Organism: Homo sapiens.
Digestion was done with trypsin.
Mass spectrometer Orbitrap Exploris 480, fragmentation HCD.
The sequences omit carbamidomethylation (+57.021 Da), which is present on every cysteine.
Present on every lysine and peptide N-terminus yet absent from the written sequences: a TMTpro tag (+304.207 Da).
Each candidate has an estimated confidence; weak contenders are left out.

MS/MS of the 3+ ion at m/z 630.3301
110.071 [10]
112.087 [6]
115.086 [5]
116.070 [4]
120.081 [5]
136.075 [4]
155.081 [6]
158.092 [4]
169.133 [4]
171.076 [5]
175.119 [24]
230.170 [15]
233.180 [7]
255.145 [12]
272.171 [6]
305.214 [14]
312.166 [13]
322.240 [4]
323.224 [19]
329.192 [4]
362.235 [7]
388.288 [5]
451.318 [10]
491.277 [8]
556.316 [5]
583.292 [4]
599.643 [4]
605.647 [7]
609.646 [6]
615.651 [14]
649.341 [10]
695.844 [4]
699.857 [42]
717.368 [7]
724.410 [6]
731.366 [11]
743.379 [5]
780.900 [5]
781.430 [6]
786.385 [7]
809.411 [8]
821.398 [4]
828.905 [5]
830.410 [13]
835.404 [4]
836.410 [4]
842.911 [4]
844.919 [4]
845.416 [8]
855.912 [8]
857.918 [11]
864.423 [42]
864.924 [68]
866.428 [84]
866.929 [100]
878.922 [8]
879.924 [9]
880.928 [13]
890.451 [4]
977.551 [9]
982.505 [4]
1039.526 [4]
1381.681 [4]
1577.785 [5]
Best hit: no reliable match
Observed mass: 1887.968 Da